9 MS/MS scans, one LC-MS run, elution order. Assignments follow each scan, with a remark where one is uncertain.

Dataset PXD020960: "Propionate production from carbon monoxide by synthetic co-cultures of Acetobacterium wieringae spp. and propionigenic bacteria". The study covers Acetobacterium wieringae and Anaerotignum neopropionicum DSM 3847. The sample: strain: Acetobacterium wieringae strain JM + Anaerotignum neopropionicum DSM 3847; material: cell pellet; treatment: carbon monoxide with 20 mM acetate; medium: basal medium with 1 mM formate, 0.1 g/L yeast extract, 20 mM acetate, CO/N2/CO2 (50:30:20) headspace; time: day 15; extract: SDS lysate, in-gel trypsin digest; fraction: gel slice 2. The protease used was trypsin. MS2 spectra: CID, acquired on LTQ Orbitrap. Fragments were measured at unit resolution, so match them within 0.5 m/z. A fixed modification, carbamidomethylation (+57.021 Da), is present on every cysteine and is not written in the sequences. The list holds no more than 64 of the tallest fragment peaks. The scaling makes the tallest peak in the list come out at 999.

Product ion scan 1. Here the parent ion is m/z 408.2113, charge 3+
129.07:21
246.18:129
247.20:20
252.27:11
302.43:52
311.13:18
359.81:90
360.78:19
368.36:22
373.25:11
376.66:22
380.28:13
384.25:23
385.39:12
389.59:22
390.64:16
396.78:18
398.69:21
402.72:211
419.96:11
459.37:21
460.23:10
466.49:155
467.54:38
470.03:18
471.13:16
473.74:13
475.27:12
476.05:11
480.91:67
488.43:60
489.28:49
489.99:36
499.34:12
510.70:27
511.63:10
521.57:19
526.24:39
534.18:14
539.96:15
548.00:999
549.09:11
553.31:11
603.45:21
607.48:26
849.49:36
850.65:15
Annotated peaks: -
Sequence: unidentified
Precursor neutral mass: 1221.612 Da

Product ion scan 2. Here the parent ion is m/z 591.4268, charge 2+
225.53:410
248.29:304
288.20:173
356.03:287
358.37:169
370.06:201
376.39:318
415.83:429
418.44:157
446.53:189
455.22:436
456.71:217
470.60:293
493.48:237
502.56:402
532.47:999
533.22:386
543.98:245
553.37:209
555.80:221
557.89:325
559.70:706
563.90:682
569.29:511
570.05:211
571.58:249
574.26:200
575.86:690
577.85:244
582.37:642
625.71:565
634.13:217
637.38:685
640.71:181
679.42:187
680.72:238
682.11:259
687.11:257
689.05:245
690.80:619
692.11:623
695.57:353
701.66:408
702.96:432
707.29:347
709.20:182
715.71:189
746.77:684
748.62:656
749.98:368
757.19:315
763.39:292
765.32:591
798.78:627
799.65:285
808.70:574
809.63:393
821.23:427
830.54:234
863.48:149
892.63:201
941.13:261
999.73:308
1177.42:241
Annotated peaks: -
Sequence: unknown
Precursor neutral mass: 1180.839 Da

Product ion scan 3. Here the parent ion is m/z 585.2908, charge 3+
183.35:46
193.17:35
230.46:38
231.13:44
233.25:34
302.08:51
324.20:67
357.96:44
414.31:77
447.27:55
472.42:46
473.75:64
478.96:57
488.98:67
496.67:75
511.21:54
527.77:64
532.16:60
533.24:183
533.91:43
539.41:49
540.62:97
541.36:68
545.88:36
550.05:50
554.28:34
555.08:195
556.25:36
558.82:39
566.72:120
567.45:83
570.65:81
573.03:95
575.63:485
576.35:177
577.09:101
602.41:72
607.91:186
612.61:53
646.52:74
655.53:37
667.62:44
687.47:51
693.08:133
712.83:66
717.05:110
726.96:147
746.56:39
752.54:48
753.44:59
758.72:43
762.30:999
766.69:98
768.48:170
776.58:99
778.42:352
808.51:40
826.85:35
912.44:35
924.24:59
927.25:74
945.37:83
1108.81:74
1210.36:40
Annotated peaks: -
Sequence: none found
Precursor neutral mass: 1752.851 Da

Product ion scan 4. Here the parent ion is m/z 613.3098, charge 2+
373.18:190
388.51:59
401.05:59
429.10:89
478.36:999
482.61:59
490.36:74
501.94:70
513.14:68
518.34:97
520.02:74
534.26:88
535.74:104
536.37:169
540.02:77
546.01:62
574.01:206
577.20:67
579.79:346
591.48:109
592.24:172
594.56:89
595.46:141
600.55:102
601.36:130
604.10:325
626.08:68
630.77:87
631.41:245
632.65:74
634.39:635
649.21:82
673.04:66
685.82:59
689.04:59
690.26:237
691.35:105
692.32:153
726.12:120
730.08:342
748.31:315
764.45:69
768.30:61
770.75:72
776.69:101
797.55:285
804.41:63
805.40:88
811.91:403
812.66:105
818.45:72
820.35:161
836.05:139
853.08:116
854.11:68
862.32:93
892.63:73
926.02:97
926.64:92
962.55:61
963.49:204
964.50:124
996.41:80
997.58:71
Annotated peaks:
478.36 y4
634.39 y6 +GV
797.55 y7 +Y
926.64 y8 +E
429.10 b4
592.24 b5 +Y
649.21 b6 +G
748.31 b7 +V
631.41 b6-18
604.10 prec-18^2+
Sequence: EAVEYGVPSFK
How sure: 0.95
Other possibilities: none found
Chemical formula: C57H84N12O18
Error: +2.0 ppm
Precursor neutral mass: 1224.605 Da
Order taken from the database: E1-V3, P8-K11

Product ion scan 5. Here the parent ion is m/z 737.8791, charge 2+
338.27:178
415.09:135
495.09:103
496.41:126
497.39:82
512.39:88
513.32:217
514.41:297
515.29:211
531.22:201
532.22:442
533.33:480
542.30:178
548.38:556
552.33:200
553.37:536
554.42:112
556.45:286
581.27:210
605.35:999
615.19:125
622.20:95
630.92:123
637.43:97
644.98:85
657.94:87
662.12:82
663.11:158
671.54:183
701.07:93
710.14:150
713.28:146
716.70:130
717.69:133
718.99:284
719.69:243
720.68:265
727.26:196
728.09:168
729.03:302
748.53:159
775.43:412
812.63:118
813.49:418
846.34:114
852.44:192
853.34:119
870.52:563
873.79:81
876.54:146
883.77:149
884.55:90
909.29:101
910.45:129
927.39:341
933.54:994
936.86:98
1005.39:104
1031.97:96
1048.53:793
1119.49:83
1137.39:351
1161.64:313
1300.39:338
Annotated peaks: -
Sequence: unidentified
Precursor neutral mass: 1473.744 Da

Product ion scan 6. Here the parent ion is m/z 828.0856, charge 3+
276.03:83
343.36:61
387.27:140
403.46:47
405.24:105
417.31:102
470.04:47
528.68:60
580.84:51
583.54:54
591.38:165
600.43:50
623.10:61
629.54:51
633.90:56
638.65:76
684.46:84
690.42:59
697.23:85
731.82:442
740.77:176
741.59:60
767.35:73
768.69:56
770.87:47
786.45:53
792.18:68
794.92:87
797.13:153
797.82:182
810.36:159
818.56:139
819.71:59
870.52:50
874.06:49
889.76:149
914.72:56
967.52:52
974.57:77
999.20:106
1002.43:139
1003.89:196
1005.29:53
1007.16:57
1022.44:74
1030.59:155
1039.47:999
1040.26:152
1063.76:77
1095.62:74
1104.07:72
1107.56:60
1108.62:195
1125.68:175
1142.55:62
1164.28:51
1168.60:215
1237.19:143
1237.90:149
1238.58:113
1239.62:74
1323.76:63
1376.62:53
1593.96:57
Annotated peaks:
276.03 y2 +EK
405.24 y3 +E
818.56 y7
1002.43 y9 +IA
591.38 b5
633.90 b11^2+
684.46 b12^2+ +T
740.77 b13^2+ +I
1593.96 b14 +I
797.82 b14^2+
1003.89 b18^2+
1039.47 b19^2+ +A
1104.07 b20^2+ +E
1168.60 b21^2+ +E
387.27 y3-18
731.82 b13-18^2+
1030.59 b19-18^2+
819.71 y7 iso1
Sequence: AVQEYFGDKVETIIAENVAEEK
How sure: 0.99
Other possibilities: none found
Chemical formula: C110H172N26O39
Error: +3.0 ppm
Precursor neutral mass: 2481.235 Da
Order taken from the database: A1-Y5, F6-E11, E16-V18

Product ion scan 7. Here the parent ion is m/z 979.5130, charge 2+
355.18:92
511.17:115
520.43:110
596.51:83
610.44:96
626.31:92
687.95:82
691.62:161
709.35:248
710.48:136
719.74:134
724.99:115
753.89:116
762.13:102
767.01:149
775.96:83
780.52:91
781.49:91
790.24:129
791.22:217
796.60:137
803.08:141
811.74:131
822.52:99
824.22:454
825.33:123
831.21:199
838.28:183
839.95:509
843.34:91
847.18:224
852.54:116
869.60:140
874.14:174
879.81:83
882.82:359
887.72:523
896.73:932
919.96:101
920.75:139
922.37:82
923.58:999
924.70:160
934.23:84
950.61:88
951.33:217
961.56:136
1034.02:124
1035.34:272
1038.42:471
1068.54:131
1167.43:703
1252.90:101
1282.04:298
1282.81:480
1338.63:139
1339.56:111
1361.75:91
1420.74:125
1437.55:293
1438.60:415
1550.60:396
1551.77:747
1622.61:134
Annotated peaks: -
Sequence: none found
Precursor neutral mass: 1957.011 Da

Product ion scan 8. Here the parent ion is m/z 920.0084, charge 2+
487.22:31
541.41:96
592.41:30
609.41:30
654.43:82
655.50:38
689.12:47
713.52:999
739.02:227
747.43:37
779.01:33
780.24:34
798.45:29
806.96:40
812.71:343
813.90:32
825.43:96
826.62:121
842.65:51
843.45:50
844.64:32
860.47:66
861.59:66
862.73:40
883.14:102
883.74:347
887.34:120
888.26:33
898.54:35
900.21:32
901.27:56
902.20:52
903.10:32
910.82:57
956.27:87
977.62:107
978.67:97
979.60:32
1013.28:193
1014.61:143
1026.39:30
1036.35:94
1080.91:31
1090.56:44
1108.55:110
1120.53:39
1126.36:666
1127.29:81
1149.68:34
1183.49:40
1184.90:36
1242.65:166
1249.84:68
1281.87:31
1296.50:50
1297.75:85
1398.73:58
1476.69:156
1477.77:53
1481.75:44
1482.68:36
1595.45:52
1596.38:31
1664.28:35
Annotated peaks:
487.22 y4
713.52 y6 +PE
826.62 y7 +L
883.74 y8 +G
1014.61 y9 +M
1242.65 y11 +DL
1398.73 y13 +GV
825.43 b8
956.27 b9 +M
1013.28 b10 +G
1126.36 b11 +L
1108.55 b11-18
1127.29 b11 iso1
Sequence: VLIDGVDLMGLPEAQLR
How sure: 0.99
Other possibilities: none found
Chemical formula: C81H139N21O25S
Error: +2.8 ppm
Precursor neutral mass: 1838.002 Da
Order taken from the database: V1-D4, G5-V6, D7-L8, P12-E13, A14-R17

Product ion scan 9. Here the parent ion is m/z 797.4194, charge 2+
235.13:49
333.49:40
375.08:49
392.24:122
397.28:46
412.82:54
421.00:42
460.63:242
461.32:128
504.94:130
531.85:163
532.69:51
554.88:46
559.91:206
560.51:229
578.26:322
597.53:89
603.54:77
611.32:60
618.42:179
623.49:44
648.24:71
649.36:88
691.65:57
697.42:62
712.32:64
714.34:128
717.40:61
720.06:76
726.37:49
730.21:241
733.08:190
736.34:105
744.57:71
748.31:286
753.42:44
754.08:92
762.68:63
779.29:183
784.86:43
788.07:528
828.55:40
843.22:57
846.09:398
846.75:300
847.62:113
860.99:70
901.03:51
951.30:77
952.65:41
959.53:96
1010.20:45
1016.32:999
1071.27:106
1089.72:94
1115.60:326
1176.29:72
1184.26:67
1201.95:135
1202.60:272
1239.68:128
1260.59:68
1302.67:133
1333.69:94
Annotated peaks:
392.24 y3 +NMK
618.42 y5 +LL
846.09 y7 +ID
959.53 y8 +I
1016.32 y9 +G
1115.60 y10 +V
578.26 b5
748.31 b7 +GI
1089.72 b10 +IDL
1202.60 b11 +L
375.08 y3-17
828.55 y7-18
461.32 b4-18
730.21 b7-18
733.08 y13^2+ or y6
788.07 prec-18^2+
Sequence: ESDFVGIIDLLNMK
How sure: 0.99
Other possibilities: none found
Chemical formula: C71H116N16O23S
Error: +7.7 ppm
Precursor neutral mass: 1592.824 Da
Order taken from the database: E1-F4, I8-D9, N12-K14